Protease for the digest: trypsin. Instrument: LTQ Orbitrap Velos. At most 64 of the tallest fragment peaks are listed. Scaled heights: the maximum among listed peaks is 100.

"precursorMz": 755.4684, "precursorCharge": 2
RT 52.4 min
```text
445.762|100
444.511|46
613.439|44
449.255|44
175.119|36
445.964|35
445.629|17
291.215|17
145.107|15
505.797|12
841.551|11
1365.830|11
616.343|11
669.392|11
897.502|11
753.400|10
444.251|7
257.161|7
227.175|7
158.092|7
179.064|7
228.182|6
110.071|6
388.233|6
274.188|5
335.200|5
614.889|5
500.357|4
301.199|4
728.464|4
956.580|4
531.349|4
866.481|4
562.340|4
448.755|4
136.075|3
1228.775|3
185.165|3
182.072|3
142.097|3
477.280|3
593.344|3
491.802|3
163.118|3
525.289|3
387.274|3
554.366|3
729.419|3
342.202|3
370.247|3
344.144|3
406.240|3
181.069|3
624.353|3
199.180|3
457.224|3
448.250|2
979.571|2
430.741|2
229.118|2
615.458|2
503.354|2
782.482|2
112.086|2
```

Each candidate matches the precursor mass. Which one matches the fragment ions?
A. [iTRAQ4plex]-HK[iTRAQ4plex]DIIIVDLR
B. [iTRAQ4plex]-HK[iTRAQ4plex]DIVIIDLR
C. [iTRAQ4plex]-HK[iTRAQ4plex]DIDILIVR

C
b and y ions matched to peaks: 9 for A, 9 for B and 17 for C.

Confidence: very high, 99%
Marked peaks:
- imm(H), 110.071
- imm(R-NH3), 112.086
- tag ion, 145.107
- y(1)-NH3, 158.092
- y(1), 175.119
- y(2)-NH3, 257.161
- y(2), 274.188
- internal-IDI, 342.202
- internal-DID, 344.144
- y(3)-NH3, 370.247
- y(3), 387.274
- b(5)++, 449.255
- internal-DIDI, 457.224
- y(4), 500.357
- b(6)++, 505.797
- b(2), 554.366
- b(7)++, 562.340
- y(5), 613.439
- y(9)++, 614.889
- internal-K[iTRAQ4plex]DID, 616.343
- b(3), 669.392
- y(6), 728.464
- b(4), 782.482
- y(7), 841.551
- b(5), 897.502
- y(8), 956.580
- y(9), 1228.775